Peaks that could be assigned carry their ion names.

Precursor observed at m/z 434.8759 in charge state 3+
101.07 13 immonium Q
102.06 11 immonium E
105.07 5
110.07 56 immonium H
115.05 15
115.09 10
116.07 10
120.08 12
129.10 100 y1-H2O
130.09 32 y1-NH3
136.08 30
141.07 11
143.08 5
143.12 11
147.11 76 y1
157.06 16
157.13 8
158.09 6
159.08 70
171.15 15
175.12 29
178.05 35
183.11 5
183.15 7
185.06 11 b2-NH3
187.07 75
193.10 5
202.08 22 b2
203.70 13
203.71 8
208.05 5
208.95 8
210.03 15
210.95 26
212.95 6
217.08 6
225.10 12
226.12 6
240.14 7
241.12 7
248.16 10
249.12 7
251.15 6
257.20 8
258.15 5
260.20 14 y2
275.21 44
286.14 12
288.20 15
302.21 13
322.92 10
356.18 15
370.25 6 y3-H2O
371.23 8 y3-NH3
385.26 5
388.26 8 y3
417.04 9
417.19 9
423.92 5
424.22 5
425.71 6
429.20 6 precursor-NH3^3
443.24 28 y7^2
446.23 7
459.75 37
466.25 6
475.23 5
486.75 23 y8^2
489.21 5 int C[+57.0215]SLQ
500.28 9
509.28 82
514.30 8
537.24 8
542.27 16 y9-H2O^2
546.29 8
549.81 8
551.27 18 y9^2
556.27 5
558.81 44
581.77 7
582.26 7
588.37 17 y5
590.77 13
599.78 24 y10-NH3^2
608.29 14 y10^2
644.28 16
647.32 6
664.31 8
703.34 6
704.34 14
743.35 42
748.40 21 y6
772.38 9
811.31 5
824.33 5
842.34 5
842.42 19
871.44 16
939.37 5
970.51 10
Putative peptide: SNESHC[+57.0215]SLQIK [near certain]
Elemental formula: C52H87N17O20S; Calculated mass: 1301.6034 Da; Precursor error: +1.9 ppm; Matched intensity: 32%; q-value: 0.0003; Protein: Cap-specific mRNA (nucleoside-2'-O-)-methyltransferase 1 (CMTR1, Q8N1G2); Residues: 499-509; Stretches of unproven order: S7-L8

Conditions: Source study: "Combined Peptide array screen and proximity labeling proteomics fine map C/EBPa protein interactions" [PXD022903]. Sample: Homo sapiens. The protease here was trypsin. Peptides were fragmented with HCD.